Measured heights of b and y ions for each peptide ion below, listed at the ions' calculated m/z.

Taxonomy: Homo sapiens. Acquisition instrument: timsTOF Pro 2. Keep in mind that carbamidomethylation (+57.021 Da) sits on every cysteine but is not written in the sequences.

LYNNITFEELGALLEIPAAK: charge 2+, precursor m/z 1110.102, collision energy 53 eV
277.155 (I=426) [b2]
386.240 (I=943) [y4]
391.198 (I=362) [b3]
499.324 (I=202) [y5]
505.241 (I=504) [b4]
618.325 (I=603) [b5]
628.366 (I=857) [y6]
719.372 (I=448) [b6]
741.451 (I=258) [y7]
854.535 (I=314) [y8]
866.441 (I=202) [b7]
925.572 (I=349) [y9]
982.593 (I=999) [y10]
995.483 (I=482) [b8]
1095.677 (I=685) [y11]
1124.526 (I=293) [b9]
1224.720 (I=129) [y12]
1237.610 (I=310) [b10]
1353.762 (I=220) [y13]
1500.831 (I=207) [y14]
1601.879 (I=82) [y15]

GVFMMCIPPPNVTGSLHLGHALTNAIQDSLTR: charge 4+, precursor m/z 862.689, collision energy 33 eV
304.166 (I=356) [b3]
476.283 (I=674) [y4]
591.310 (I=923) [y5]
832.452 (I=613) [y7]
1159.614 (I=999) [y22++]
1305.193 (I=530) [y25++]

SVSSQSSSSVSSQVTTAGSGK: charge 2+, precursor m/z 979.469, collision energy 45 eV
274.140 (I=230) [b3]
348.188 (I=393) [y4]
361.172 (I=203) [b4]
419.225 (I=260) [y5]
489.230 (I=626) [b5]
520.273 (I=500) [y6]
576.262 (I=663) [b6]
621.320 (I=999) [y7]
663.294 (I=198) [b7]
720.389 (I=282) [y8]
750.326 (I=638) [b8]
837.358 (I=106) [b9]
848.447 (I=190) [y9]
935.479 (I=213) [y10]
936.427 (I=180) [b10]
1022.511 (I=658) [y11]
1023.459 (I=176) [b11]
1121.580 (I=176) [y12]
1208.612 (I=265) [y13]
1238.550 (I=54) [b13]
1295.644 (I=260) [y14]
1337.618 (I=247) [b14]
1382.676 (I=180) [y15]
1469.708 (I=210) [y16]